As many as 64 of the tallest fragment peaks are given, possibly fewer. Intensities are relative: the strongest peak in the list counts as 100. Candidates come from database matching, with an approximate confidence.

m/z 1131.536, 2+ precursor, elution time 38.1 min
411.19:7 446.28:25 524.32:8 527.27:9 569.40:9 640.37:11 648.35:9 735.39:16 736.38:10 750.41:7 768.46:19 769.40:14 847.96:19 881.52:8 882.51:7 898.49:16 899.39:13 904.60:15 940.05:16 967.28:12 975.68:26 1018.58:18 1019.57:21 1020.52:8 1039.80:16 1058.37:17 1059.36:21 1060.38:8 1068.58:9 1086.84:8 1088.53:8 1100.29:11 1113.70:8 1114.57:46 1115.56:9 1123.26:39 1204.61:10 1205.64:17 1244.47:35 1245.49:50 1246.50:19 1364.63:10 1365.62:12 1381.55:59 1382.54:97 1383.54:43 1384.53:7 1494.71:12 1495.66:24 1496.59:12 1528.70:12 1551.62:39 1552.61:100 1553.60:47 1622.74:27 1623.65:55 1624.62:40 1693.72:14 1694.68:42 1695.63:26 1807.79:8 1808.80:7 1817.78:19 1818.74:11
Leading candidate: ALEAALAAGLHDAC[Carbamidomethyl]YSSDEAAR
Confidence: fairly confident, 90%
Runners-up: n/a
PTMs: carbamidomethylation on C14
Formula: C94H148N28O35S
Monoisotopic mass: 2261.0383 Da
Share of listed intensity explained: 28%
Cleavages seen: 12 of 21
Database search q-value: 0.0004
Order taken from the database: A1-L2, E3-L6, D12-A13, S17-D18, E19-R22
Matched peaks: 1381.55 (y12); 1551.62 (y14); 1244.47 (y11); 1622.74 (y15); 446.28 (y4); 768.46 (b9); 1018.58 (b11); 1058.37 (y9); 1039.80 (y20++); 898.49 (y8); 735.39 (y7); 1693.72 (y16); 1494.71 (y13); 640.37 (b7); 1204.61 (b13); 736.38 (y7 M+1); 1364.63 (b14); 569.40 (b6); 648.35 (y6); 881.52 (b10); 750.41 (b9-H2O)

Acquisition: Peptides were fragmented with CID and the spectra were recorded on Orbitrap Fusion ETD. MS2 resolution: low (0.5 m/z tolerance). Sample: chemically synthesised peptides.